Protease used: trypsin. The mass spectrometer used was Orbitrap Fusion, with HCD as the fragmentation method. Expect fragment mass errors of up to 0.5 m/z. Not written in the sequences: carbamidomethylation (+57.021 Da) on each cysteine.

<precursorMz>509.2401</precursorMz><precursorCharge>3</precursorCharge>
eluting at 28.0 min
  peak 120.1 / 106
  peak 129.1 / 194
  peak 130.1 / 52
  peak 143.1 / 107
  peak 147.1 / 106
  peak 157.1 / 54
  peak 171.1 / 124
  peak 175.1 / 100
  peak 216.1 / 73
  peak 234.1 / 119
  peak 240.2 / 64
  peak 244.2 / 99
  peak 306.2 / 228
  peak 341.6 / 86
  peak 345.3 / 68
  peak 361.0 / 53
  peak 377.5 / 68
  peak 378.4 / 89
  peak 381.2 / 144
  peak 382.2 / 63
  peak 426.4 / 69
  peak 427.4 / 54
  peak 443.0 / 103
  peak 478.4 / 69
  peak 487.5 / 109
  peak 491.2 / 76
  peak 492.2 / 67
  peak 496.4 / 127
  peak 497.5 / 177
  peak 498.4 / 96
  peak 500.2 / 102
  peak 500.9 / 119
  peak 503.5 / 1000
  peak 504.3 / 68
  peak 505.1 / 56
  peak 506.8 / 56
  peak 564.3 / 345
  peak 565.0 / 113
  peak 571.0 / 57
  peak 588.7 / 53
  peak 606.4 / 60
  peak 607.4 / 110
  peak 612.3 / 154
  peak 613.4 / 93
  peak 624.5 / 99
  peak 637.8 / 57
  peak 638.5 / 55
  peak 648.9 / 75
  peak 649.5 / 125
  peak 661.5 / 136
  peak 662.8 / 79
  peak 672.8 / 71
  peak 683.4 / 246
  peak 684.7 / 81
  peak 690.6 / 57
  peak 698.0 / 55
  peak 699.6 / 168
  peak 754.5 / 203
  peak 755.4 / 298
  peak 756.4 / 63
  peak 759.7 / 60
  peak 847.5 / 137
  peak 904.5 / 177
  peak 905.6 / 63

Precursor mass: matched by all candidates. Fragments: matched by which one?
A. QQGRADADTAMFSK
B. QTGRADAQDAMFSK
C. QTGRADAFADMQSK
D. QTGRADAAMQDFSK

QTGRADAAMQDFSK, labeled D. The b and y ions that match come to 7 for A, 9 for B, 8 for C and 12 for D.

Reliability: 99%
Annotation:
* 503.5 = p-H2O^3
* 564.3 = b11-H2O^2
* 755.4 = y6
* 699.6 = y13^2
* 381.2 = y3
* 234.1 = y2
* 147.1 = y1
* 120.1 = immonium F
* 378.4 = y6^2
* 648.9 = y12^2
* 216.1 = y2-H2O
* 756.4 = y6 M+1
* 606.4 = y5-H2O